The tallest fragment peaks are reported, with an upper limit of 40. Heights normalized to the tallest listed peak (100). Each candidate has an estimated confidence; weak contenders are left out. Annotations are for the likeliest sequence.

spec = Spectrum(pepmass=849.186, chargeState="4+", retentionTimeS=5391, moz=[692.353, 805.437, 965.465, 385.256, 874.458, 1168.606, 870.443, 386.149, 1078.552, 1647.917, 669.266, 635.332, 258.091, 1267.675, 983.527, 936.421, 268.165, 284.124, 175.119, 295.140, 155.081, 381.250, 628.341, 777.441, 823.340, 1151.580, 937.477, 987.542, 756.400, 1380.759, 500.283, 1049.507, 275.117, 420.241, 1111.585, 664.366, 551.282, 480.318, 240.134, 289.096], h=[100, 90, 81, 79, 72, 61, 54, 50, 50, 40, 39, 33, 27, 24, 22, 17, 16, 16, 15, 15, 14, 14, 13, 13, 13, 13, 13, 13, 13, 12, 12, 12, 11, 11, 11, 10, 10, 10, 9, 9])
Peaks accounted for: y1 +R = 175.119; y3 +PL = 385.256; y4 +D = 500.283; y5 +Q = 628.341; y6 +Q = 756.400; y7 +N = 870.443; y8 +I = 983.527; y9 +Q = 1111.585; y10 +G = 1168.606; y11 +V = 1267.675; y12 +L = 1380.759; y15 +PGL = 1647.917; b1 +(tmtpro)-D = 420.241; b3 +SQ = 635.332; b4 +G = 692.353; b5 +L = 805.437; b6 +C(cam) = 965.465; b7 +I = 1078.552; y10-NH3 = 1151.580; a5 = 777.441; a6 = 937.477; internal PG = 155.081; internal PC(cam) = 258.091; internal PGL = 268.165; internal PGE = 284.124; internal C(cam)Q = 289.096; internal PGLL = 381.250; internal PC(cam)Q = 386.149; internal PGLLV = 480.318; internal PGEPGL = 551.282; internal PC(cam)QPGE = 669.266
Rank 1: (tmtpro)-DSQGLC(cam)IPC(cam)QPGEPGLLVGQINQQDPLR 99%
Formula: C138[13C]7H238N40[15N]2O47S2; Calculated monoisotopic mass: 3392.7141 Da; Matched intensity: 85%; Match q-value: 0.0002; From protein: Long-chain fatty acid transport protein 1 (Slc27a1, P97849); Taxon: Rattus norvegicus; Observed mass: 3392.715 Da

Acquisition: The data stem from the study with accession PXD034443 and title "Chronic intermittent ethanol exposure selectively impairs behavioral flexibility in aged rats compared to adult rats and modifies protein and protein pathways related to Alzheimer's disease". Taxonomy: Rattus norvegicus. The sample: material: hippocampus; time: young adult (8 weeks old at start); tmt mix: ethanol gavage and water gavage rats; fraction: 21. Protease for the digest: trypsin. Measured on Q Exactive HF.